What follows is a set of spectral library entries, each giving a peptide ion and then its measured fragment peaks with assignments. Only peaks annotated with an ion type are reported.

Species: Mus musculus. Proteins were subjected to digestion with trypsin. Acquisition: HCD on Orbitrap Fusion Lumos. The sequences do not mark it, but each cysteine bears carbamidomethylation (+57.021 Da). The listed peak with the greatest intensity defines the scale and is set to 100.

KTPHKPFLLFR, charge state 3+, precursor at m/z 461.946
175.119	17	y1
230.148	8	b2
322.186	10	y2
385.566	6	y9^3
388.224	6	y6-17^2
396.742	11	y6^2
435.272	11	y3
475.289	20	b8^2
529.317	13	y8^2
548.357	19	y4
577.848	21	y9^2
695.423	14	y5
792.477	100	y6
920.571	27	y7
1057.620	5	y8
Posterior probability: 99%

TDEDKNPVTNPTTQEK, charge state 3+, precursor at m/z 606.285
129.102	100	y1-18
130.087	9	y1-17
147.113	26	y1
189.087	13	a2
217.081	29	b2
352.185	22	y6^2
392.159	24	b7-17^2
400.675	16	b7^2
459.730	30	y8^2
600.615	9	p-17^3
703.285	33	b6
703.364	49	y6
817.407	19	y7
900.434	9	y8-18
918.452	90	y8
1114.573	9	y10
Posterior probability: 90%

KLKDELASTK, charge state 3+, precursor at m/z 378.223
129.102	100	y1-18
130.086	30	y1-17
147.113	45	y1
159.092	5	y3-18^2
225.161	5	b2-17
230.149	13	y2-18
234.645	7	b4-17^2
242.186	7	b2
244.130	5	internal KD
245.077	5	internal DE
248.160	35	y2
299.169	4	b5-17^2
335.192	50	y3
372.548	5	p-17^3
388.219	13	y4-18
406.230	60	y4
446.243	10	y8^2
486.257	5	internal LKDE
502.786	9	y9^2
519.314	14	y5
597.327	10	b5-17
614.354	6	b5
648.356	5	y6
763.383	24	y7
Posterior probability: 99%

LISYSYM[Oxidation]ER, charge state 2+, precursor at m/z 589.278
136.075	9	Y immonium
175.119	12	y1
199.180	92	a2
227.175	30	b2
296.196	6	b3-18
314.205	6	b3
451.194	5	y3
614.262	9	y4
637.294	13	y5-64
701.290	29	y5
800.359	9	y6-64
864.364	19	y6
887.390	74	y7-64
933.384	4	y7-18
951.388	100	y7
1064.470	6	y8
Posterior probability: 90%